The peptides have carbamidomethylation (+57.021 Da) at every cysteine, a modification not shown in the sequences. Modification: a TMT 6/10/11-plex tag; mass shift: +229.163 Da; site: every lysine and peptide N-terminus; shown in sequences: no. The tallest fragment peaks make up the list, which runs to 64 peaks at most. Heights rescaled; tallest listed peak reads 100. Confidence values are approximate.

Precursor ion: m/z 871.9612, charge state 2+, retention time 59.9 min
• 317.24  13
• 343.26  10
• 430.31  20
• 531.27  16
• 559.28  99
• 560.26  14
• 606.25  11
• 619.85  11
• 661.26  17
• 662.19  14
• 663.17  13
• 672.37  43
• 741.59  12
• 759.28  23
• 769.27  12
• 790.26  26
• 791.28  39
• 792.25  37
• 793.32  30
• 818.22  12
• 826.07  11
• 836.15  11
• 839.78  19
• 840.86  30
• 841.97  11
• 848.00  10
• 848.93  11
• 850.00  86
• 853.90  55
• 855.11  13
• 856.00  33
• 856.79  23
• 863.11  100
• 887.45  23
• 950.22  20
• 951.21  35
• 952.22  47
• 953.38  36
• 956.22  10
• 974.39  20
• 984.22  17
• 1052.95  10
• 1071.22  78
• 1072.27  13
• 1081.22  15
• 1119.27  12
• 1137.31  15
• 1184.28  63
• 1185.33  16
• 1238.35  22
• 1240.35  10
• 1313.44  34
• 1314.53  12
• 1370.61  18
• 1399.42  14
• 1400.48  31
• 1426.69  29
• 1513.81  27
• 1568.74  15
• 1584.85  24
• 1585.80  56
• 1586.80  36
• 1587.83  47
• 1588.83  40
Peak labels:
  317.24 b1
  430.31 b2
  531.27 a3
  559.28 b3
  560.26 b3 isotope
  606.25 y5
  672.37 b4
  759.28 b5
  769.27 y6
  856.00 y7
  863.11 parent-H2O 2+
  887.45 b6
  956.22 b7-H2O
  974.39 b7
  984.22 y8
  1071.22 y9
  1072.27 y9 isotope
  1137.31 b8
  1184.28 y10
  1185.33 y10 isotope
  1238.35 b9
  1313.44 y11
  1314.53 y11 isotope
  1426.69 y12
  1568.74 b12
ID: SLEISQSYTTTQR, confident, 99%
Modified residues: only the fixed ones | Calculated mass: 1741.9049 Da | Precursor error: +1.7 ppm | Cleavages seen: 10 of 12 | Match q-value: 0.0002 | Taxon: Homo sapiens | Observed mass: 1741.908 Da | Residues the ladder does not order: T10-Q12

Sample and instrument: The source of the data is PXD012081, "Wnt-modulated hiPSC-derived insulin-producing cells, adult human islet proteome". The sample was prepared from Homo sapiens. Conditions of this sample: run type: fraction series; material: hiPSC-derived pancreatic endocrine cells and adult pancreatic islets (mixed in TMT pool); extract: basic pH reversed-phase peptide fraction. The proteins had been digested by trypsin. Mass spectrometer Orbitrap Fusion, fragmentation CID. Fragments were measured at unit resolution, so match them within 0.5 m/z.